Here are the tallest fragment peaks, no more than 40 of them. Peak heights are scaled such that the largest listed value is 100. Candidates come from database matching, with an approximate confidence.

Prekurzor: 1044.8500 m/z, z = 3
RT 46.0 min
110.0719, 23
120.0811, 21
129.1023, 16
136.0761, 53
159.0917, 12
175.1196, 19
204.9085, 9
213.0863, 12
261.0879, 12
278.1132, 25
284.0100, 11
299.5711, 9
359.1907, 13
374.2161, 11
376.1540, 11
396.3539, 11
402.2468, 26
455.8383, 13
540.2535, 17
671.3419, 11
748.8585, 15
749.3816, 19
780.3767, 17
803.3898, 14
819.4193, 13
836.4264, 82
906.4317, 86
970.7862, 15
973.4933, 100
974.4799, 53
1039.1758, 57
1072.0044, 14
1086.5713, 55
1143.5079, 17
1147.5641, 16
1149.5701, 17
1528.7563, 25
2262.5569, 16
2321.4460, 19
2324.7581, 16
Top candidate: YNLDFWRKNVHMNDNVLHSAFEVGAR
Match confidence: strong, 90%
Formula: C140H206N42O39S
Calculated mass: 3131.5148 Da
Precursor mass error: +4.3 ppm
Cleavages seen: 7 of 25
Organism: Homo sapiens
Measured neutral mass: 3131.528 Da
Order not shown by the fragments: Y1-N2, L3-M12, N13-V16, S19-E22, V23-A25
Ions assigned:
- 175.1196: y1
- 402.2468: y4
- 836.4264: y8
- 973.4933: y9
- 1086.5713: y10
- 1528.7563: y14
- 278.1132: b2
- 261.0879: b2-NH3
- 1072.0044: b17-NH3²⁺
- 1039.1758: parent-NH3³⁺
- 110.0719: immonium H
- 120.0811: immonium F
- 136.0761: immonium Y
- 159.0917: immonium W

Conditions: The analysed material came from Homo sapiens. The protease here was trypsin. MS/MS fragmentation: HCD.